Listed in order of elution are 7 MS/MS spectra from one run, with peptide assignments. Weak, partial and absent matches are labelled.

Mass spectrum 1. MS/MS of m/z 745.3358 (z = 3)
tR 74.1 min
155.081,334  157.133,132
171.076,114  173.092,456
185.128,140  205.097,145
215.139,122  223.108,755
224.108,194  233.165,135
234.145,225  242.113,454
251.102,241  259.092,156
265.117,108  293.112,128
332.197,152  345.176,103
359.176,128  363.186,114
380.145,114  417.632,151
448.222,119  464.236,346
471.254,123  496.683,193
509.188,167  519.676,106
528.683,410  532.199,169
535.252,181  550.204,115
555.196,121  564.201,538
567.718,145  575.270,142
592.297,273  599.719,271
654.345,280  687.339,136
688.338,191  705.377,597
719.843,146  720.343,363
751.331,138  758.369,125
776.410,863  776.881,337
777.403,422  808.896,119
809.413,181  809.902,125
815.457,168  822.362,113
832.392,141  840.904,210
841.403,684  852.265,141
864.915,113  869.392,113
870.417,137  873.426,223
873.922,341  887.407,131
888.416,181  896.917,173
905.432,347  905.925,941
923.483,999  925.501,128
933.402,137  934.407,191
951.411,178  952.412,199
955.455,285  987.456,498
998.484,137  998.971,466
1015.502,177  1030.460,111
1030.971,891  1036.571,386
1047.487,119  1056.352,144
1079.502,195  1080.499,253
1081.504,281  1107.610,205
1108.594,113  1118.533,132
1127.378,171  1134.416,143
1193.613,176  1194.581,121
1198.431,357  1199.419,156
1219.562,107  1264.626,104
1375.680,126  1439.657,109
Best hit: DMHAM(+31.99)SM(+15.99)FGAALFALQTESK (low, 60%); or DM(+31.99)HAMSM(+15.99)FGAALFALQTESK (very low, 20%); or DM(+31.99)HAM(+15.99)SMFGAALFALQTESK (very low, 10%)
Taxon: Ectocarpus siliculosus
Ion assignments (first sequence):
| m/z | ion |
|---|---|
| 234.145 | y2 |
| 363.186 | y3 |
| 464.236 | y4 |
| 592.297 | y5 |
| 705.377 | y6 |
| 776.410 | y7 |
| 923.483 | y8 |
| 1036.571 | y9 |
| 1107.610 | y10 |
| 808.896 | y15(2+) |
| 852.265 | b7 |
| 1056.352 | b9 |
| 528.683 | b9(2+) |
| 1127.378 | b10 |
| 564.201 | b10(2+) |
| 1198.431 | b11 |
| 599.719 | b11(2+) |
| 345.176 | y3-18 |
| 173.092 | y3-18(2+) |
| 224.108 | y4-17(2+) |
| 575.270 | y5-17 |
| 417.632 | b7-18(2+) |
| 519.676 | b9-18(2+) |
| 555.196 | b10-18(2+) |
| 332.197 | int ALF |

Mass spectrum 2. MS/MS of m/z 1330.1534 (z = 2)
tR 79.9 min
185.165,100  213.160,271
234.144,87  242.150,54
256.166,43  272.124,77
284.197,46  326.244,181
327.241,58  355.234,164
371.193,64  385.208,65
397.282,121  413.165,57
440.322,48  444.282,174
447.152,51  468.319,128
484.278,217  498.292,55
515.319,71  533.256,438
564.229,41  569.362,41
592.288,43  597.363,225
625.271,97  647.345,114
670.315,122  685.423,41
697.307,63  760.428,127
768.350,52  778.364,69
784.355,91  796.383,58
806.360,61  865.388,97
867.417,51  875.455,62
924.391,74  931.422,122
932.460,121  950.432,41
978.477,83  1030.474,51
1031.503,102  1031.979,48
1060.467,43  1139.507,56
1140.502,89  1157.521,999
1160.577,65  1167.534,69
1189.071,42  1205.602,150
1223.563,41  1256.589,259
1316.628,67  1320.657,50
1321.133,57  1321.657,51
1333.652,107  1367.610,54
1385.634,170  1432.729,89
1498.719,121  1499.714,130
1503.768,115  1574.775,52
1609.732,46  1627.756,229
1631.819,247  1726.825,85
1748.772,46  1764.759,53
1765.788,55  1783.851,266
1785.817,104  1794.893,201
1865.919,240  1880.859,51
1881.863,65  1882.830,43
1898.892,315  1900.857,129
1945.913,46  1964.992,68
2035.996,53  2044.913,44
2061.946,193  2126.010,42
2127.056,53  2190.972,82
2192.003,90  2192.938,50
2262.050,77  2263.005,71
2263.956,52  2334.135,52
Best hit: VLIAAEYN(+0.98)GVELEVPEFNHPSDSK via the M+1 peak (high, 90%)
PTMs: deamidation on N8
Molecular formula: C119H180N28O41
Backbone bonds with an ion: 19 of 23
Taxon: Ectocarpus siliculosus
Residues the ladder does not order: V1-L2, P20-D22, S23-K24
Ion assignments:
| m/z | ion |
|---|---|
| 234.144 | y2 |
| 533.256 | y5 |
| 670.315 | y6 |
| 784.355 | y7 |
| 931.422 | y8 |
| 1060.467 | y9 |
| 1157.521 | y10 |
| 1256.589 | y11 |
| 1385.634 | y12 |
| 1498.719 | y13 |
| 1627.756 | y14 |
| 1726.825 | y15 |
| 1783.851 | y16 |
| 1898.892 | y17 |
| 2061.946 | y18 |
| 2190.972 | y19 |
| 2262.050 | y20 |
| 1223.563 | y22(2+) |
| 213.160 | b2 |
| 326.244 | b3 |
| 397.282 | b4 |
| 468.319 | b5 |
| 597.363 | b6 |
| 760.428 | b7 |
| 875.455 | b8 |
| 932.460 | b9 |
| 1160.577 | b11 |
| 2126.010 | b19 |
| 1139.507 | y10-18 |
| 1140.502 | y10-17 |
| 1367.610 | y12-18 |
| 1609.732 | y14-18 |
| 1880.859 | y17-18 |
| 1881.863 | y17-17 |
| 2044.913 | y18-17 |
| 185.165 | a2 |
| 440.322 | a5 |
| 569.362 | a6 |
| 1320.657 | parent-18(2+) |
| 1321.133 | parent-17(2+) |
| 256.166 | int IAA |
| 272.124 | int AAE |
| 385.208 | int IAAE |
| 625.271 | int PEFNH |
| 1499.714 | y13+i |

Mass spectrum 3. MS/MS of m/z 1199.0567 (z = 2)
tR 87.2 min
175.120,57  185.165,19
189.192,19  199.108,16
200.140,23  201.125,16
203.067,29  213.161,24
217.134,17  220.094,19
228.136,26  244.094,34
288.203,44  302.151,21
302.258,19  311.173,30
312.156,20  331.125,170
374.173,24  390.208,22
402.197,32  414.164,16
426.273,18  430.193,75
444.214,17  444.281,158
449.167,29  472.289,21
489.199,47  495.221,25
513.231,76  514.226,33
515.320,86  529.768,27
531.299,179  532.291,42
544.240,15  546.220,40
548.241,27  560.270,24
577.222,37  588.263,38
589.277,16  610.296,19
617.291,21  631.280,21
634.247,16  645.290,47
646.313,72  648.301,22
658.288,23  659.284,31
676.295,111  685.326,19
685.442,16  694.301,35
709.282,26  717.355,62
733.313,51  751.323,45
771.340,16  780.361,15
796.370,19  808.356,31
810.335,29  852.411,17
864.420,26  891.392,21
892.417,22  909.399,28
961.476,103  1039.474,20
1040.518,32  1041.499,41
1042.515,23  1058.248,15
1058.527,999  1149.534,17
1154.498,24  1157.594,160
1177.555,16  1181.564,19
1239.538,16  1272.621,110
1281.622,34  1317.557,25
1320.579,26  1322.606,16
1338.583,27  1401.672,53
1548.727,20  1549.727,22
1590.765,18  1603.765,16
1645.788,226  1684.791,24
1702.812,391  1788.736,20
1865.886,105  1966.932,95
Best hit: SDQVTYGPFEDVPPFADGGELR via the M+1 peak (very high, 99%)
PTMs: none
Molecular formula: C107H154N26O37
Backbone bonds with an ion: 17 of 21
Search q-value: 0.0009
Taxon: Ectocarpus siliculosus
Residues the ladder does not order: S1-D2, D17-E20
Ion assignments:
| m/z | ion |
|---|---|
| 175.120 | y1 |
| 288.203 | y2 |
| 646.313 | y6 |
| 717.355 | y7 |
| 864.420 | y8 |
| 961.476 | y9 |
| 1058.527 | y10 |
| 1157.594 | y11 |
| 1272.621 | y12 |
| 1401.672 | y13 |
| 1548.727 | y14 |
| 1645.788 | y15 |
| 1702.812 | y16 |
| 1865.886 | y17 |
| 1966.932 | y18 |
| 203.067 | b2 |
| 331.125 | b3 |
| 430.193 | b4 |
| 694.301 | b6 |
| 751.323 | b7 |
| 1338.583 | b12 |
| 1040.518 | y10-18 |
| 1041.499 | y10-17 |
| 1684.791 | y16-18 |
| 513.231 | b5-18 |
| 676.295 | b6-18 |
| 733.313 | b7-18 |
| 1320.579 | b12-18 |
| 402.197 | a4 |
| 200.140 | int QV-28 |
| 201.125 | int VT |
| 228.136 | int QV |
| 244.094 | int DQ |
| 302.151 | int GPF |
| 312.156 | int DVP |
| 374.173 | int PFE |
| 489.199 | int PFED |
| 588.263 | int PFEDV |
| 1549.727 | y14+i |

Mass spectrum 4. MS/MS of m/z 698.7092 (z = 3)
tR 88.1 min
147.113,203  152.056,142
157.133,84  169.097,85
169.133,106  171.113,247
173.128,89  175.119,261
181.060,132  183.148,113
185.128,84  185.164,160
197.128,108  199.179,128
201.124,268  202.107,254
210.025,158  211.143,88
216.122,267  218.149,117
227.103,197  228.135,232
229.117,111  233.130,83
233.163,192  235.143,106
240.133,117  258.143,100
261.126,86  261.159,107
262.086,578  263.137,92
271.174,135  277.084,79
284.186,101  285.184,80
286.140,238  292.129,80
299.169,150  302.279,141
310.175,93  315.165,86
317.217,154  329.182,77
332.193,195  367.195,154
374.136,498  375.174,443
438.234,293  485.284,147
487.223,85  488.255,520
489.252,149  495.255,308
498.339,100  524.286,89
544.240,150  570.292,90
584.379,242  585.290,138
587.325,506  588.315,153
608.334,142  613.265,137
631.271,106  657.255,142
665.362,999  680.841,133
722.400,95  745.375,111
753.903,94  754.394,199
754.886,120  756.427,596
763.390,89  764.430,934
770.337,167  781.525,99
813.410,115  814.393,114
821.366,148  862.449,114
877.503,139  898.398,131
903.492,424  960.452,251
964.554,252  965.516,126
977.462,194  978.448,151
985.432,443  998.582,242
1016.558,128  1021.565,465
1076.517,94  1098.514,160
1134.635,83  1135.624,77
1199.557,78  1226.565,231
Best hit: YVVQSDEVGVLFGDGPIGIK via the M+2 peak (high, 85%)
PTMs: none
Molecular formula: C96H150N22O30
Backbone bonds with an ion: 9 of 19
Taxon: Ectocarpus siliculosus
Residues the ladder does not order: Y1-V2, V3-E7, V8-G9, G13-D14, G15-I17, G18-I19
Ion assignments:
| m/z | ion |
|---|---|
| 147.113 | y1 |
| 317.217 | y3 |
| 584.379 | y6 |
| 756.427 | y8 |
| 903.492 | y9 |
| 1016.558 | y10 |
| 263.137 | b2 |
| 821.366 | b7 |
| 977.462 | b9 |
| 1076.517 | b10 |
| 998.582 | y10-18 |
| 235.143 | a2 |

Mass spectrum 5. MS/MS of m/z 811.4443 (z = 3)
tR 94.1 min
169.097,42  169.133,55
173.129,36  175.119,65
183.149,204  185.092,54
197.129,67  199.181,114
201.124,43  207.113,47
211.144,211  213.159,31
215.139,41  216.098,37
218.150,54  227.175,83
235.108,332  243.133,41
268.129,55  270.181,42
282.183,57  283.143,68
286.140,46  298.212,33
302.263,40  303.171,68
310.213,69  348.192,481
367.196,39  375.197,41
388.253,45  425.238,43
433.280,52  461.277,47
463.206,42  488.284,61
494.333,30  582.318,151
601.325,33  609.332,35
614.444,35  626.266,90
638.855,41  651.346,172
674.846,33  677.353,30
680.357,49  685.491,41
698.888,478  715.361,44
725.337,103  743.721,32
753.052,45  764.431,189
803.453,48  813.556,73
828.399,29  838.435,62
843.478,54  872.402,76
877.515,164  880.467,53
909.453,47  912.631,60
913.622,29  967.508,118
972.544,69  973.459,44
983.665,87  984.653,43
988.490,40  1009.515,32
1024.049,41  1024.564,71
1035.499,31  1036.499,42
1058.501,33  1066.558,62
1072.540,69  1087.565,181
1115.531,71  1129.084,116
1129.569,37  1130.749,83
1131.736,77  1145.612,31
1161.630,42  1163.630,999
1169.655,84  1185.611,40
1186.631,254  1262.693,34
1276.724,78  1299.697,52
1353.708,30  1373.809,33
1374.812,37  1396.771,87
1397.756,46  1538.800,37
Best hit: SPTVSQLDTEGWFAVQALILKK via the M+1 peak (high, 95%)
PTMs: none
Molecular formula: C112H179N27O33
Backbone bonds with an ion: 11 of 21
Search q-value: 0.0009
Taxon: Ectocarpus siliculosus
Residues the ladder does not order: S1-P2, S5-D8, T9-E10, A17-K22
Ion assignments:
| m/z | ion |
|---|---|
| 685.491 | y6 |
| 813.556 | y7 |
| 912.631 | y8 |
| 983.665 | y9 |
| 1130.749 | y10 |
| 1373.809 | y12 |
| 1024.049 | y18(2+) |
| 185.092 | b2 |
| 286.140 | b3 |
| 828.399 | b8 |
| 1058.501 | b10 |
| 1115.531 | b11 |
| 1163.630 | y21-18(2+) |
| 268.129 | b3-18 |
| 367.196 | b4-18 |
| 298.212 | int ALI |
| 1374.812 | y12+i |

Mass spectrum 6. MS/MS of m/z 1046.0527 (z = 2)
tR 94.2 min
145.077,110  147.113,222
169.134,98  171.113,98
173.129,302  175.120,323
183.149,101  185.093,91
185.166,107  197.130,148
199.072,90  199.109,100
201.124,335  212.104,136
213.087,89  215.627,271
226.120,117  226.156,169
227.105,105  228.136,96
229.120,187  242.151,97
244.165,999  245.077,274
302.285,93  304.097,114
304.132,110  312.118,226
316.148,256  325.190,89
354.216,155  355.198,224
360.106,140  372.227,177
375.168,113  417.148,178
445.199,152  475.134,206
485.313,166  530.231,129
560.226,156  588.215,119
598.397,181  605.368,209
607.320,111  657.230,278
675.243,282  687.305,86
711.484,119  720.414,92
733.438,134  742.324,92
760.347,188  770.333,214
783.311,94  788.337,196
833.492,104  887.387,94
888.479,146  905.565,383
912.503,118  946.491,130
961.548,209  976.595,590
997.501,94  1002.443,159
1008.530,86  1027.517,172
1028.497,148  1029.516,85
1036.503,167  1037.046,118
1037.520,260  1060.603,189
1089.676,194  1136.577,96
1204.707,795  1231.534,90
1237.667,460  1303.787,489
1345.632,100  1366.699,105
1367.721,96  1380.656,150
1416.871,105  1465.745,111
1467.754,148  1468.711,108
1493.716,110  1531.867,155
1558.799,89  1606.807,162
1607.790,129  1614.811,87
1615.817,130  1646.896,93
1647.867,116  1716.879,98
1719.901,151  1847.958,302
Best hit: SLDEN(+0.98)DLVDIAGHILLQPK (very high, 99%)
PTMs: deamidation on N5
Molecular formula: C92H151N23O32
Backbone bonds with an ion: 16 of 18
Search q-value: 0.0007
Taxon: Ectocarpus siliculosus
Residues the ladder does not order: S1-L2, G12-H13
Ion assignments:
| m/z | ion |
|---|---|
| 147.113 | y1 |
| 244.165 | y2 |
| 372.227 | y3 |
| 485.313 | y4 |
| 598.397 | y5 |
| 711.484 | y6 |
| 905.565 | y8 |
| 976.595 | y9 |
| 1089.676 | y10 |
| 1204.707 | y11 |
| 1303.787 | y12 |
| 1416.871 | y13 |
| 1531.867 | y14 |
| 1646.896 | y15 |
| 888.479 | y16(2+) |
| 201.124 | b2 |
| 316.148 | b3 |
| 445.199 | b4 |
| 560.226 | b5 |
| 675.243 | b6 |
| 788.337 | b7 |
| 887.387 | b8 |
| 1002.443 | b9 |
| 1380.656 | b13 |
| 1493.716 | b14 |
| 1606.807 | b15 |
| 1719.901 | b16 |
| 1847.958 | b17 |
| 226.156 | y2-18 |
| 354.216 | y3-18 |
| 355.198 | y3-17 |
| 657.230 | b6-18 |
| 770.333 | b7-18 |
| 173.129 | a2 |
| 1037.046 | parent-18(2+) |
| 1037.520 | parent-17(2+) |
| 226.120 | int QP |
| 229.120 | int LD |
| 242.151 | int LQ |
| 245.077 | int DE |
| 360.106 | int DEN(+0.98) |
| 475.134 | int DEN(+0.98)D |

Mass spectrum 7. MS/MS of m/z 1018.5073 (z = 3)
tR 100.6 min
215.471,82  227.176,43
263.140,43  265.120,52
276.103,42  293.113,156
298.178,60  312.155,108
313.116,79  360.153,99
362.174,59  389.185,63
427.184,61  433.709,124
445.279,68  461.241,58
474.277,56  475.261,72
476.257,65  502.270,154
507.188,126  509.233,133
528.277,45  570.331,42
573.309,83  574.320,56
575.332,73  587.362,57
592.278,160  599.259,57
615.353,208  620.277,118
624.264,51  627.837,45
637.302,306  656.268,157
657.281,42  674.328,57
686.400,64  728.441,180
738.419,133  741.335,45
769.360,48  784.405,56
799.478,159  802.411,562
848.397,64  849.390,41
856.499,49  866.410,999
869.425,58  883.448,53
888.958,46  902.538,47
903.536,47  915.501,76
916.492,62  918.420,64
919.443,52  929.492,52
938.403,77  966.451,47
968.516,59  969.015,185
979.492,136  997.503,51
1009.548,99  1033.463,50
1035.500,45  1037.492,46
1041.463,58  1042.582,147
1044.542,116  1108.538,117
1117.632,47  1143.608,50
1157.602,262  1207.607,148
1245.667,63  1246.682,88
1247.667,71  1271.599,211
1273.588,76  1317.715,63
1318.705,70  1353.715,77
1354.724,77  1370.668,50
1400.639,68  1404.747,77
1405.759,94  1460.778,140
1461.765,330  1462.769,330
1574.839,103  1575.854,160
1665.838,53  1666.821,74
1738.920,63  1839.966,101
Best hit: LLAGM(+15.99)IIAGWDPVDGGTVYEIPLGGTM(+31.99)MK (low, 45%); or LLAGM(+15.99)IIAGWDPVDGGTVYEIPLGGTMM(+31.99)K (low, 45%)
Taxon: Ectocarpus siliculosus
Ion assignments (first sequence):
| m/z | ion |
|---|---|
| 599.259 | y5 |
| 656.268 | y6 |
| 769.360 | y7 |
| 866.410 | y8 |
| 433.709 | y8(2+) |
| 979.492 | y9 |
| 1108.538 | y10 |
| 1271.599 | y11 |
| 1370.668 | y12 |
| 919.443 | y26(3+) |
| 227.176 | b2 |
| 502.270 | b5 |
| 615.353 | b6 |
| 728.441 | b7 |
| 799.478 | b8 |
| 856.499 | b9 |
| 1042.582 | b10 |
| 1157.602 | b11 |
| 1353.715 | b13 |
| 848.397 | y8-18 |
| 849.390 | y8-17 |
| 1404.747 | b14-64 |
| 1461.765 | b15-64 |
| 1665.838 | b17-18 |
| 474.277 | a5 |
| 587.362 | a6 |
| 276.103 | int AGM(+15.99) |
| 312.155 | int DPV |
| 389.185 | int LAGM(+15.99) |
| 427.184 | int DPVD |
| 1354.724 | b13+i |
| 1405.759 | b14-64+i |
| 1462.769 | b15-64+i |

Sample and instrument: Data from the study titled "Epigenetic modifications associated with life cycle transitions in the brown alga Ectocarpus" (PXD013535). The sample material stems from Ectocarpus siliculosus. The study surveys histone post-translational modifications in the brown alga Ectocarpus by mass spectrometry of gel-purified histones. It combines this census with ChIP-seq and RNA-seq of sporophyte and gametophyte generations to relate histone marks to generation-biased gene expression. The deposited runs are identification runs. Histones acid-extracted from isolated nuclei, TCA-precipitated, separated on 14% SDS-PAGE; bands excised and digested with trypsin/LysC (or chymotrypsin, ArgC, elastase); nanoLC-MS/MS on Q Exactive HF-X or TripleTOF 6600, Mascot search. enzyme=trypsin. Fragmentation: HCD; instrument: Q Exactive HF-X.